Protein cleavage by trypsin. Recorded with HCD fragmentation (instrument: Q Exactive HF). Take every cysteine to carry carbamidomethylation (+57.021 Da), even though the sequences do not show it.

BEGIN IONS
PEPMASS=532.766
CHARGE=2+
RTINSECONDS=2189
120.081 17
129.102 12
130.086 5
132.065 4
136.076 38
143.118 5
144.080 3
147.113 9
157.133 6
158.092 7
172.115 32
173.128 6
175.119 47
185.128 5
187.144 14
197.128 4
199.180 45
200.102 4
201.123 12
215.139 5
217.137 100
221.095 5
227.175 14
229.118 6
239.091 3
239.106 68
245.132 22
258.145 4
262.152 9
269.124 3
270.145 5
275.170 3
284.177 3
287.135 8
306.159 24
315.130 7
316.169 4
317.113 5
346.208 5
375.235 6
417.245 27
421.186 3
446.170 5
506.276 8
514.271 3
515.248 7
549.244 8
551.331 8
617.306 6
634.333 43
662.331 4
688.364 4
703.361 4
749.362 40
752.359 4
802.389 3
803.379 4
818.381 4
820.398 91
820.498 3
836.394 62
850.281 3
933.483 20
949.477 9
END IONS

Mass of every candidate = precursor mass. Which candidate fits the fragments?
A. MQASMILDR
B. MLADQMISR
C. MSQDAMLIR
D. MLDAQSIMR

It's B: MLADQMISR. Matches among the b and y ions: 2 for A, 11 for B, 2 for C and 7 for D.

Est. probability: 99%
Ions assigned: [(157.133, "int. LA-CO"), (158.092, "y(1)-NH3"), (173.128, "int. IS-CO"), (175.119, "y(1)"), (185.128, "int. LA"), (201.123, "int. IS"), (217.137, "a(2)"), (245.132, "b(2)"), (262.152, "y(2)"), (315.130, "int. ADQ"), (316.169, "b(3)"), (375.235, "y(3)"), (446.170, "int. ADQM"), (506.276, "y(4)"), (617.306, "y(5)-NH3"), (634.333, "y(5)"), (749.362, "y(6)"), (802.389, "y(7)-H2O"), (803.379, "b(7)"), (820.398, "y(7)"), (933.483, "y(8)")]